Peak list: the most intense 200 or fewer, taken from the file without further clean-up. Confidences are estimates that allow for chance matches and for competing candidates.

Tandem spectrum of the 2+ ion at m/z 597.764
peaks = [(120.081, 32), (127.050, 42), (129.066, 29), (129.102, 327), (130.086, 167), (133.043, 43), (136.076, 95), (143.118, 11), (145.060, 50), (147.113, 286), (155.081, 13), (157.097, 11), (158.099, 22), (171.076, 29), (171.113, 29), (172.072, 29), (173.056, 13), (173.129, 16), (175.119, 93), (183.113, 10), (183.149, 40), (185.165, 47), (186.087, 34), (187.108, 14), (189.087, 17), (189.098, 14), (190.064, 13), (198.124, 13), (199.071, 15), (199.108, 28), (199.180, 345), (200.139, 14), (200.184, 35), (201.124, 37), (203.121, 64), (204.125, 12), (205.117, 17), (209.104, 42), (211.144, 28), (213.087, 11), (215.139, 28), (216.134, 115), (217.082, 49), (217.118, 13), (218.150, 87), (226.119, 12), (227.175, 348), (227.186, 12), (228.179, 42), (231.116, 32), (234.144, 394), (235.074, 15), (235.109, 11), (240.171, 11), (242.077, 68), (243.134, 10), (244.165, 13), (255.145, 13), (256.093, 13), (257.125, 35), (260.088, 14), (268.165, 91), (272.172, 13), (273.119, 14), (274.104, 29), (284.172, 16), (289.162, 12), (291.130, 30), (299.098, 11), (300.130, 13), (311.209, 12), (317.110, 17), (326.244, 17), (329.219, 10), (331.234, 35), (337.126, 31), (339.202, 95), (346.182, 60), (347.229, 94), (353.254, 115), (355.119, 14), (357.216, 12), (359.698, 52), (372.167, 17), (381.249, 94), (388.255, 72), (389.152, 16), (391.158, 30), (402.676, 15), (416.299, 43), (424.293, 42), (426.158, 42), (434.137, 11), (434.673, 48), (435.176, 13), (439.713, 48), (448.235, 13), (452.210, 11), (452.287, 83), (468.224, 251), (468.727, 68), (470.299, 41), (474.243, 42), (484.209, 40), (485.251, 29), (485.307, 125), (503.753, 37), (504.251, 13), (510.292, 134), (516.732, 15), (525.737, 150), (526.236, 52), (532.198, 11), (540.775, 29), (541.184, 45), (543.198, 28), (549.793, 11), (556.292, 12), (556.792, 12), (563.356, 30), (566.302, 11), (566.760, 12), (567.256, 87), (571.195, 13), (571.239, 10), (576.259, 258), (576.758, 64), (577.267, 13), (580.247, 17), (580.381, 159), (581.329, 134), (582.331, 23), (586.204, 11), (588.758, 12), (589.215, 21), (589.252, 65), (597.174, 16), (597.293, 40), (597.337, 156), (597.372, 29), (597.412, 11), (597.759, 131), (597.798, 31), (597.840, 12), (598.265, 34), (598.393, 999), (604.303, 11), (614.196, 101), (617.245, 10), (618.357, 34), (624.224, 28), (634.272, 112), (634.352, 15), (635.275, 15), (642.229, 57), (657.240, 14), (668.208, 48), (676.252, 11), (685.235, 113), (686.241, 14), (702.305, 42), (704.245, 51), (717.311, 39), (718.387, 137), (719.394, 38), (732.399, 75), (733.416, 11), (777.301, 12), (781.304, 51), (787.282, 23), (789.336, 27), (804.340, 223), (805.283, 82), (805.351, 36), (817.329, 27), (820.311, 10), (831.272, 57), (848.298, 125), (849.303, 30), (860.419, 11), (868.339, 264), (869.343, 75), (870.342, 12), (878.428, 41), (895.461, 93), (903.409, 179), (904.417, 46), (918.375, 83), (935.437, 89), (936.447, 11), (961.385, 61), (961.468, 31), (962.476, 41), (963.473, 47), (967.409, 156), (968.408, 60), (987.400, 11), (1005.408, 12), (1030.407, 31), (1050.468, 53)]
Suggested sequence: (+43.01)-TDGC(+57.02)HAYLSK
Reliability: 85%
Alternative assignments: none of these (15%)
PTMs: carbamylation on the N-terminus and carbamidomethylation on C4 | Chemical formula: C49H75N15O18S | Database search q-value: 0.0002 | Source protein: Adenylyl cyclase-associated protein 1 (CAP1, Q01518) | Neutral mass: 1193.513 Da
Peak identities: 129.102 [y1-H2O], 130.086 [y1-NH3], 133.043 [immonium C(cam)], 136.076 [immonium Y], 145.060 [b1], 147.113 [y1], 216.134 [y2-H2O], 217.118 [y2-NH3], 234.144 [y2], 242.077 [b2-H2O], 260.088 [b2], 299.098 [b3-H2O], 317.110 [b3], 329.219 [y3-H2O], 347.229 [y3], 355.119 [int. GC(+57.02)H], 359.698 [y6++], 372.167 [int. HAY], 426.158 [int. GC(+57.02)HA], 439.713 [y7++], 468.224 [y8++], 468.727 [y8++ M+1], 485.251 [int. HAYL], 510.292 [y4], 516.732 [y9-H2O++], 525.737 [y9++], 526.236 [y9++ M+1], 532.198 [int. C(+57.02)HAY], 581.329 [y5], 582.331 [y5 M+1], 586.204 [a5], 588.758 [parent-H2O++], 589.252 [parent-NH3++], 614.196 [b5], 657.240 [a6], 685.235 [b6], 686.241 [b6 M+1], 718.387 [y6], 719.394 [y6 M+1], 848.298 [b7], 849.303 [b7 M+1], 935.437 [y8], 936.447 [y8 M+1], 961.385 [b8], 1030.407 [b9-H2O], 1050.468 [y9]

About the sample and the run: The sample was taken from Homo sapiens. Conditions of this sample: strain: LX-2; material: hepatic stellate cells (live-cell labeling); comparison: 20 µM DP-PT probe versus 20 µM DP-PT probe plus 100 µM DP. Proteolytic enzyme: trypsin. Mass spectrometer Q Exactive, fragmentation HCD.